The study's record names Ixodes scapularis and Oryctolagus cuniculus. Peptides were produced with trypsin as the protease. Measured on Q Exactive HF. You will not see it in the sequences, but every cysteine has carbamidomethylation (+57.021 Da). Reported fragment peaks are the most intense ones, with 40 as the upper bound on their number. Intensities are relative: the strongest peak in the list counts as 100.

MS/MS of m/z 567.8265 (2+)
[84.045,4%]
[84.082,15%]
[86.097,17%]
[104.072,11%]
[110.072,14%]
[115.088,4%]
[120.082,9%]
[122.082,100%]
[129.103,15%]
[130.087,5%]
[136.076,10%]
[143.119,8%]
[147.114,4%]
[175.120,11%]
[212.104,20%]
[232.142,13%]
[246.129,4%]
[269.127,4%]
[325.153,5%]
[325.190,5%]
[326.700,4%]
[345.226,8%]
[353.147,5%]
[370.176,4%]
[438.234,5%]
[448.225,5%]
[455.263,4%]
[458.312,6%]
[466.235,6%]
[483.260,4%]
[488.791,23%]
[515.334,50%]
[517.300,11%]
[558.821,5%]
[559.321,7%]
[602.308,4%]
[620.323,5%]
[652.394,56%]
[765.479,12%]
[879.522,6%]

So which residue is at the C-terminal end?
Arginine, i.e. R.

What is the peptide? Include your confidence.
{"TGPNLHGLIGR": "99%"}

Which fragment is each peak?
y1 (175.120); y2 (232.142); y3 (345.226); y4 (458.312); y5 (515.334); y6 (652.394); y6^2 (326.700); y7 (765.479); y8 (879.522); y9^2 (488.791); y10^2 (517.300); b4 (370.176); b5 (483.260); b6 (620.323); b4-17 (353.147); b5-17 (466.235); b6-18 (602.308); a5 (455.263); precursor-18^2 (558.821); internal PN (212.104); internal GPN (269.127); internal PNL (325.190); Imm-L/I (86.097); Imm-H (110.072)

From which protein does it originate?
Cytochrome C, putative (IscW_ISCW008740, B7Q2Y4, Ixodes scapularis), residues 40 to 50 (shared; other genes: 1).

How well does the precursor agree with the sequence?
Expected m/z 567.8225; deviation +7.0 ppm.

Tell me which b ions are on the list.
b4, b5 and b6.

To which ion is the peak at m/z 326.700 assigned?
What appears at m/z 326.700 is y6^2, namely the last 6 residues (HGLIGR), charge 2+.